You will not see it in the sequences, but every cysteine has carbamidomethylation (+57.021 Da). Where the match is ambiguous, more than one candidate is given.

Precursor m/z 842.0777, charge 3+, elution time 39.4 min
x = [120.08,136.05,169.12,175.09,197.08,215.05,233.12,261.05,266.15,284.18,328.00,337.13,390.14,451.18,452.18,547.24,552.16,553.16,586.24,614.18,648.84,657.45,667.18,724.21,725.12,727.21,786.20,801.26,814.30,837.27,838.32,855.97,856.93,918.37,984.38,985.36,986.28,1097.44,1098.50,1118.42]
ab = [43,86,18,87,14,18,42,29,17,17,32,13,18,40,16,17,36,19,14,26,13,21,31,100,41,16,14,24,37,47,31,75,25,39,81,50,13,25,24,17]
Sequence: LFEYGGFPPAANYLFLGDYVDR 99%
Modifications: none
Chemical formula: C122H166N26O33
Calculated mass: 2523.2111 Da
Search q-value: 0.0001
Protein match: Serine/threonine-protein phosphatase beta isoform (flw, P48462)
Location: 74-95
Order taken from the database: L1-F2, Y4-F7, P8-Y13, G17-D18, Y19-V20
Matched peaks: 120.08 imm. F | 136.05 imm. Y | 175.09 y1 | 233.12 a2 | 261.05 b2 | 390.14 b3 | 552.16 y4 | 667.18 y5 or b6 | 724.21 y6 | 725.12 y6 iso1 | 786.20 a7 | 814.30 b7 | 837.27 y7 | 838.32 y7 iso1 | 855.97 y15++ | 984.38 y8 | 985.36 y8 iso1 | 1097.44 y9 | 1118.42 b20++

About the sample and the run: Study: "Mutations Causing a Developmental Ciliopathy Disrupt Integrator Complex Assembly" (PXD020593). Species in the dataset: Drosophila melanogaster and Homo sapiens. Sample details: strain: S2. Digestion protease: trypsin. The mass spectrometer used for acquisition was Orbitrap Fusion. Fragment m/z values are accurate only to about 0.5.